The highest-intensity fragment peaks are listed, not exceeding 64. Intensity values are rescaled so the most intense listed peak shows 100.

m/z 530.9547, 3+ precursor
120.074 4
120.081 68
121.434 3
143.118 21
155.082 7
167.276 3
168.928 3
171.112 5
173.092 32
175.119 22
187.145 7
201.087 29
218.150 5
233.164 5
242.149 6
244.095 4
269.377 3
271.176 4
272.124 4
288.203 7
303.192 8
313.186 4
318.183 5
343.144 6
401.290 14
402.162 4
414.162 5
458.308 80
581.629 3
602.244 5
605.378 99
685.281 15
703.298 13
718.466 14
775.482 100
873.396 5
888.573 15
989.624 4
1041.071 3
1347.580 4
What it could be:
1. AEASNETIGLFGLLR - confident
Molecular formula: C70H115N19O23 | Theoretical neutral mass: 1589.8413 Da | Mass error: +0.6 ppm | Share of listed intensity explained: 89% | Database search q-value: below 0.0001 | Protein: Uncharacterized protein YjlC (yjlC, O34633) | Protein positions: 98-112 | Measured neutral mass: 1589.842 Da | Stretches of unproven order: A1-E2, S4-E6
Peaks accounted for: y1 at 175.12 | y2 at 288.20 | y3 at 401.29 | y4 at 458.31 | y5 at 605.38 | y5^2+ at 303.19 | y6 at 718.47 | y7 at 775.48 | y8 at 888.57 | y9 at 989.62 | b2 at 201.09 | b3 at 272.12 | b6 at 602.24 | b7 at 703.30 | b9 at 873.40 | y2-NH3 at 271.18 | b7-H2O at 685.28 | a2 at 173.09 | internal-IG-CO at 143.12 | internal-IG at 171.11 | internal-NE at 244.10 | internal-GLF at 318.18 | internal-EASN at 402.16 | imm F at 120.08

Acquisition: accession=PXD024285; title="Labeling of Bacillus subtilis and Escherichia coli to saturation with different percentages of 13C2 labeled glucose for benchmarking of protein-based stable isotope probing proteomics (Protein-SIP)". Organisms in this study: Escherichia coli and Bacillus subtilis subsp. subtilis 6051-HGW. Sample details: strain: ATCC 6051; material: cells; medium: Bacillus minimal medium with glucose; treatment: glucose-2-13C labeling; dose: 0% 13C2 glucose (natural abundance). The sample was digested using trypsin. Note that the data were acquired on Q Exactive Plus with HCD fragmentation.